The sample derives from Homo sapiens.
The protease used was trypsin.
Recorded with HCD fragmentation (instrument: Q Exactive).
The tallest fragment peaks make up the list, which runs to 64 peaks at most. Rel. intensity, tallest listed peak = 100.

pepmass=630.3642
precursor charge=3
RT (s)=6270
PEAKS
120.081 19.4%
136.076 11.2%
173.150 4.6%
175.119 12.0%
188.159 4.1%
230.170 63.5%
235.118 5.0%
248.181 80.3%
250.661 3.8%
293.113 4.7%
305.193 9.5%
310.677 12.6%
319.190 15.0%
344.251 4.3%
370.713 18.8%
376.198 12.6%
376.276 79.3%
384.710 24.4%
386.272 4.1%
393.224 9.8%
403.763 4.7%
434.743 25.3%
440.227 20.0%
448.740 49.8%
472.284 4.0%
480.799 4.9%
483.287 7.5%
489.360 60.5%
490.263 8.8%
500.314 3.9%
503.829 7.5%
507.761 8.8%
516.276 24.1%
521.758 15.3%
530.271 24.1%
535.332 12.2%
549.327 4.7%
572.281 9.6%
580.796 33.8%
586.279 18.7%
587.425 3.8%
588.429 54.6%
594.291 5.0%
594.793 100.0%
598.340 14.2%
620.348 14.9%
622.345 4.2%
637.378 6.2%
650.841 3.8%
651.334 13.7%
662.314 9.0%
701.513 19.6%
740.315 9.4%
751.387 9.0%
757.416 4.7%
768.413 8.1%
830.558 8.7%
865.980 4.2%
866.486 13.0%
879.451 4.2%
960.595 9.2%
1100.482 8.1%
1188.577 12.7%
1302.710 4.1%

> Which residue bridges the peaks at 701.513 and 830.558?
A residue mass of 129.043, that of glutamate (E), matches the observed gap of 129.045.

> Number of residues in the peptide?
11 residues long.

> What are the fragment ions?
y1	376.276
y2	489.360
y3	588.429
y4	701.513
y5	830.558
b1	386.272
b2	500.314
b2++	250.661
b3	637.378
b3++	319.190
b4	768.413
b4++	384.710
b5++	448.740
b6++	530.271
b7	1188.577
b7++	594.793
b8++	651.334
b10++	757.416
b2-NH3	483.287
b3-NH3	620.348
b3-NH3++	310.677
b4-NH3	751.387
b4-NH3++	376.198
b5-NH3	879.451
b5-NH3++	440.227
b6-NH3++	521.758
b7-NH3++	586.279
int YE	293.113
Imm-Y	136.076
intact tag	230.170

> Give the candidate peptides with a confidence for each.
1. (tmt)-RNHMQYEIVIK(tmt) (confidence 99%)

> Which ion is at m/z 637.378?
m/z: 637.378 | Ion: b3 | Description: the first 3 residues (RNH), charge 1+

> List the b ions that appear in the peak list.
b1, b2, b3, b4, b5, b6, b7, b8 and b10.

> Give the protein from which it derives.
Inter-alpha-trypsin inhibitor heavy chain H1 (ITIH1, P19827), residues 170 to 180.

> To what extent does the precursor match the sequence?
The theoretical value, m/z 630.3659, yields a relative error of -2.7 ppm.